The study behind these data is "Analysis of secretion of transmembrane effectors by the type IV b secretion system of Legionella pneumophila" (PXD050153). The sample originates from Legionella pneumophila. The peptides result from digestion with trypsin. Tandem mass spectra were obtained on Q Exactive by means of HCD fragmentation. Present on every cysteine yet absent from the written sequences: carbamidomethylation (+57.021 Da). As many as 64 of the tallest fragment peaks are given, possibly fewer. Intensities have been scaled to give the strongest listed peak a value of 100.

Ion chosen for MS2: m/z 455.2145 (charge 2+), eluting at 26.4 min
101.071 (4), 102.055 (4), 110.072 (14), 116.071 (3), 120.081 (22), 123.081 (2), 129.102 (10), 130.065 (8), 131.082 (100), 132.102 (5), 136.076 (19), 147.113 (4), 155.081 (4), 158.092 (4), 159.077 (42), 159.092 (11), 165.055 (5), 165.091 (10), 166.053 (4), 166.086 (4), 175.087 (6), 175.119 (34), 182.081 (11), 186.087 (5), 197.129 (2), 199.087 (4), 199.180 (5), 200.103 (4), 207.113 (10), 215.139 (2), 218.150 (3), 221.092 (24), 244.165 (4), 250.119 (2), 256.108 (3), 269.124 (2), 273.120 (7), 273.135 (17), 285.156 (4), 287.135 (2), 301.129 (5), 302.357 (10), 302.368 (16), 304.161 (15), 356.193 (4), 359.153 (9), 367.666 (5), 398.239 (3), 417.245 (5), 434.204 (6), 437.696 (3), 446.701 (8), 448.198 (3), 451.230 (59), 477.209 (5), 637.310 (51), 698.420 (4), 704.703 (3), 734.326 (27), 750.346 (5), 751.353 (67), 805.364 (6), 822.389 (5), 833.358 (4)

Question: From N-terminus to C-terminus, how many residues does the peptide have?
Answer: 7 residues long.

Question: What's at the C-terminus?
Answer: Arginine, symbol R.

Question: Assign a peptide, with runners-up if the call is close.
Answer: SANWFER
Probability correct: 99%

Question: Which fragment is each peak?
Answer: 102.055 -> immonium E | 120.081 -> immonium F | 131.082 -> a2 | 158.092 -> y1-NH3 | 159.077 -> b2 | 159.092 -> immonium W | 175.119 -> y1 | 186.087 -> AN internal | 273.120 -> b3 | 273.135 -> NW-CO internal | 287.135 -> y2-NH3 | 301.129 -> NW internal | 304.161 -> y2 | 367.666 -> y5-NH3++ | 434.204 -> y3-NH3 | 446.701 -> p-NH3++ | 448.198 -> NWF internal | 451.230 -> y3 | 637.310 -> y4 | 734.326 -> y5-NH3 | 751.353 -> y5 | 805.364 -> y6-NH3 | 822.389 -> y6

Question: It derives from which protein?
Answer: NADH-quinone oxidoreductase subunit C (nuoC, Q5ZRU0), residues 138 to 144.

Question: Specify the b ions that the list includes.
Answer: b2 and b3.

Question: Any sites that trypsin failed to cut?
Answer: Missed cleavages: none.